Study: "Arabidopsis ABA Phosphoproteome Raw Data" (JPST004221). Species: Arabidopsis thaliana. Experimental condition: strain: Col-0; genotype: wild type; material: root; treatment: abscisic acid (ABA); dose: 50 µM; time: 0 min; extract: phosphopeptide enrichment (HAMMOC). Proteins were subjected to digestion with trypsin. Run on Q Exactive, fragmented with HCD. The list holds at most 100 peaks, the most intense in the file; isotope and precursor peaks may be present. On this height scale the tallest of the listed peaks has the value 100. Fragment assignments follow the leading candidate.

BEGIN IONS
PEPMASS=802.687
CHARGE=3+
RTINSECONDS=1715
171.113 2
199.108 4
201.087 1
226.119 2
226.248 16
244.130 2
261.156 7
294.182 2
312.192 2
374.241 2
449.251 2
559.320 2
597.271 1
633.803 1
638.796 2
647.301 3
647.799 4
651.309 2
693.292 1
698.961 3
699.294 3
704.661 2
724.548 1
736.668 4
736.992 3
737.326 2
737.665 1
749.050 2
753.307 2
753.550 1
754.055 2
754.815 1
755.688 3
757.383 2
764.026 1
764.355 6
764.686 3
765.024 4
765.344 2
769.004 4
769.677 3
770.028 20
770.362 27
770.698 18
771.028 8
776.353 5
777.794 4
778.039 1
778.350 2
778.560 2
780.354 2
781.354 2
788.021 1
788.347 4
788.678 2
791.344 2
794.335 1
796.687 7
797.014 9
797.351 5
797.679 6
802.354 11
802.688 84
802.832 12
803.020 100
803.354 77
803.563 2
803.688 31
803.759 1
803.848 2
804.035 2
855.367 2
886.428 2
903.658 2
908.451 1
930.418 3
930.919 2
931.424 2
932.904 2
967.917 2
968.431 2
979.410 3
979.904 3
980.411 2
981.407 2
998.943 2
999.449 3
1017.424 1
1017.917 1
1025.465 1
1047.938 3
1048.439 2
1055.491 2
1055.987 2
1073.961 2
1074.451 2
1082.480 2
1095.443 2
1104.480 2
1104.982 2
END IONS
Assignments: 171.113 a2, 199.108 b2, 244.130 y2-17, 261.156 y2, 294.182 b3-18, 312.192 b3, 374.241 y3, 449.251 b4, 559.320 y5, 638.796 b11-18^2, 647.799 b11^2, 651.309 b6, 698.961 y17^3, 699.294 y17^3 M+1, 757.383 y7-98, 769.004 y19^3, 770.028 p-98^3, 770.362 p-98^3 M+1, 770.698 p-98^3 M+2, 771.028 p-98^3 M+3, 776.353 b13^2, 780.354 b7, 781.354 b7 M+1, 796.687 p-18^3, 797.014 p-18^3 M+1, 797.351 p-18^3 M+2, 797.679 p-18^3 M+3, 802.688 p^3, 803.020 p^3 M+1, 803.354 p^3 M+2, 803.688 p^3 M+3, 855.367 y7, 886.428 y8-98, 908.451 b8, 930.418 y16-98^2, 930.919 y16-98^2 M+1, 931.424 y16-98^2 M+2, 967.917 b17-98^2, 979.410 y16^2, 979.904 y16^2 M+1, 980.411 y16^2 M+2, 998.943 y17-98^2, 999.449 y17-98^2 M+1, 1047.938 y17^2, 1048.439 y17^2 M+1, 1055.491 y18-98^2, 1055.987 y18-98^2 M+1, 1095.443 y9-17, 1104.480 y18^2, 1104.982 y18^2 M+1
Interpretation: TPLHSDEKQEEQES[Phospho]ENALNK (confidence 0.99)
Modified residues: phosphorylation on S14
Elemental formula: C95H153N28O43P
Monoisotopic mass: 2405.0384 Da
Bond coverage: 12 of 19
Neutral mass: 2405.039 Da
Order not shown by the fragments: S5-D6, Q9-E11, Q12-E13, S14-E15, N16-A17, N19-K20